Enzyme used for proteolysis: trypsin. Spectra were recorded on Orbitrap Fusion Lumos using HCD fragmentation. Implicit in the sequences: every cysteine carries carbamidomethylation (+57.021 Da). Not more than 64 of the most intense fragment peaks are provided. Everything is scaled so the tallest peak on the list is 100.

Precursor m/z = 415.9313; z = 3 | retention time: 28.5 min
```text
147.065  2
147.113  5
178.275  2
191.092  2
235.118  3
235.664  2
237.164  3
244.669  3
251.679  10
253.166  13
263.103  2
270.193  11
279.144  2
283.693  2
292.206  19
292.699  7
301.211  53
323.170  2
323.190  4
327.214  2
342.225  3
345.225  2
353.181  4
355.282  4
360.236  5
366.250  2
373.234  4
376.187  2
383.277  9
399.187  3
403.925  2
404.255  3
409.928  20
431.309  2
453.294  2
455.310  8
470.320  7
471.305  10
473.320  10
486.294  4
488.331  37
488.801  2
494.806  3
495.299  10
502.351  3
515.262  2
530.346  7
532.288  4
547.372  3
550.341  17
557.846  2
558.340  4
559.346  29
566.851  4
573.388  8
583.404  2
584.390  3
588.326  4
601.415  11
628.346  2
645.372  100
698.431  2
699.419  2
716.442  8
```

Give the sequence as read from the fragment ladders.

The precursor ion (m/z 415.9313, charge 3+) has a neutral mass of 1244.772 Da.

The y ions, taken from the C-terminus, build up from water plus a proton (19.018):
y1 147.113: +128.095 = K
y3 431.309: +284.196 = a gap, perhaps K + R
y4 488.331: +57.022 = G
y5 601.415: +113.084 = L/I
y6 716.442: +115.027 = D
Going from the last y ion to the whole peptide (MH+): 529.34 = an open gap

Starting from a proton (1.007), the b series reads from the N-terminus:
b2 270.193: +269.186 = a gap, perhaps L/I + R
b3 383.277: +113.084 = L/I
b4 530.346: +147.069 = F
b5 645.372: +115.026 = D

So far the sequence reads [gap 269.186]LFDLG[gap 284.196]K, with masses in place of the unread parts. L stands for leucine or isoleucine, which have the same mass.

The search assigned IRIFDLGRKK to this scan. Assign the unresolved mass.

269.186: IR, 269.185 by calculation
284.196: RK, 284.196 by calculation
Total: 1244.772 Da calculated, 1244.772 Da from the precursor.

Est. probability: 0.99
Fragment annotation:
* 147.113 = y1
* 431.309 = y3
* 488.331 = y4
* 244.669 = y4 2+
* 601.415 = y5
* 301.211 = y5 2+
* 716.442 = y6
* 488.801 = y8 2+
* 566.851 = y9 2+
* 270.193 = b2
* 383.277 = b3
* 530.346 = b4
* 645.372 = b5
* 323.190 = b5 2+
* 486.294 = b8 2+
* 550.341 = b9 2+
* 470.320 = y4-H2O
* 471.305 = y4-NH3
* 584.390 = y5-NH3
* 292.699 = y5-NH3 2+
* 698.431 = y6-H2O
* 699.419 = y6-NH3
* 557.846 = y9-H2O 2+
* 558.340 = y9-NH3 2+
* 253.166 = b2-NH3
* 366.250 = b3-NH3
* 628.346 = b5-NH3
* 355.282 = a3
* 502.351 = a4
* 409.928 = precursor-H2O 3+
* 263.103 = int(FD)
* 327.214 = int(LGR)
* 342.225 = int(GRK)
* 376.187 = int(IFD)
* 455.310 = int(LGRK)
* 532.288 = int(RIFD)